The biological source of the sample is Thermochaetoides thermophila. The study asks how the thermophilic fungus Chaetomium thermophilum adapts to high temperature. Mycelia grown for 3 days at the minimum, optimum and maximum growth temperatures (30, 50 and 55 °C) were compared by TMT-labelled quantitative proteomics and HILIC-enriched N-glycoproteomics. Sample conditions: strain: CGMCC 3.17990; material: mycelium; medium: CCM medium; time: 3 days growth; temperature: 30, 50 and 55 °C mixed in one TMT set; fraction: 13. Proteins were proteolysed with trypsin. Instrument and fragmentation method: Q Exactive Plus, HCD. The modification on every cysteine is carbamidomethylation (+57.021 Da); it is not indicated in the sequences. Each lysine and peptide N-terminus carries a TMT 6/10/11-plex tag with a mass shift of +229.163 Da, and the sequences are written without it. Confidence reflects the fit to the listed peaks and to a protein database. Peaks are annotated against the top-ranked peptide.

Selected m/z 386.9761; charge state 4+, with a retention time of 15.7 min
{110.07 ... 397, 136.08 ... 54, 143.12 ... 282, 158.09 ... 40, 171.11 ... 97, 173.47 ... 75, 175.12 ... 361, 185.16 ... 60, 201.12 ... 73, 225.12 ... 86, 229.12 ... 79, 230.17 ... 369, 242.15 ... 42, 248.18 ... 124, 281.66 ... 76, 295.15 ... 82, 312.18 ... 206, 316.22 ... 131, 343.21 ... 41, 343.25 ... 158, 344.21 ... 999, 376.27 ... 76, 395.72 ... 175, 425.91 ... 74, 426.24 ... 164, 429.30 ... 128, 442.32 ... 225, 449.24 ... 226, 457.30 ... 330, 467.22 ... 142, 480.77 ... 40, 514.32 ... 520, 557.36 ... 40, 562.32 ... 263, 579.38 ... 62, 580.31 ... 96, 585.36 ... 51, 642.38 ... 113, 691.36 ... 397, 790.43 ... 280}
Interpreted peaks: {"110.07": "immonium H", "143.12": "int(LG-CO)", "158.09": "y1-NH3", "171.11": "int(LG)", "175.12": "y1", "201.12": "int(VE-CO)", "225.12": "y3++", "229.12": "int(VE)", "230.17": "intact tag", "242.15": "int(LGA)", "281.66": "y4++", "295.15": "y2-NH3", "312.18": "y2", "316.22": "a1", "344.21": "b1", "395.72": "y6++", "429.30": "a2", "449.24": "y3", "457.30": "b2", "480.77": "y8++", "514.32": "b3", "557.36": "a4", "562.32": "y4", "585.36": "b4", "642.38": "b5", "691.36": "y5", "790.43": "y6"}
Shortlist:
* NLGAGIVELHHR (secure, 99%)
PTMs: only the fixed ones
Molecular formula: C65[13C]4H114N21[15N]O18
Theoretical neutral mass: 1543.8786 Da
Backbone bonds with an ion: 11 of 11
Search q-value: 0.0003
Protein: Long-chain fatty acid CoA ligase-like protein (CTHT_0008560, G0S032)
Residues: 109-120
Organism: Chaetomium thermophilum
Order not shown by the fragments: none